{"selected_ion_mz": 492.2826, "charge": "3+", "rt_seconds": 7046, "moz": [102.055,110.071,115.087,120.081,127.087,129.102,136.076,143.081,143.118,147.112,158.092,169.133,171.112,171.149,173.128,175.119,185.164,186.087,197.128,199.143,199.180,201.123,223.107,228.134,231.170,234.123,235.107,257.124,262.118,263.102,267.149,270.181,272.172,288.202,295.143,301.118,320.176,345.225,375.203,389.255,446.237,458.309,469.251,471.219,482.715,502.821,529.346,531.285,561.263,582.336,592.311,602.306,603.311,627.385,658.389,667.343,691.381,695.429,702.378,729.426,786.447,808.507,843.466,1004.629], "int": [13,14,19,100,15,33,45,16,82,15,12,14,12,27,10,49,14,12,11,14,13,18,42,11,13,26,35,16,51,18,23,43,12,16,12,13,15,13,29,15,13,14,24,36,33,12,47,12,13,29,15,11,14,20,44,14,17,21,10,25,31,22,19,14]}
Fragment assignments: y1 = 147.112; y4 = 469.251; y5 = 582.336; y6 = 695.429; y7 = 808.507; y9 = 1004.629; y9^2 = 502.821; b1 = 171.112; b2 = 228.134; b4 = 471.219; b6 = 667.343; y1-H2O = 129.102; a1 = 143.118; imm. H = 110.071
First choice: [Carbamidomethyl]-LGDQPVLLIGHQK
P(correct): 0.85
Next best: nothing close
PTMs: carbamidomethylation on the N-terminus; Formula: C66H111N19O19; Backbone bonds with an ion: 8 of 12; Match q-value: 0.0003; Measured neutral mass: 1473.826 Da; Order taken from the database: D3-Q4, P5-V6, G10-Q12

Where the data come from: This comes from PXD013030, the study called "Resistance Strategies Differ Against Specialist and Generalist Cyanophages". The peptides result from digestion with trypsin. Recorded with HCD fragmentation (instrument: Q Exactive).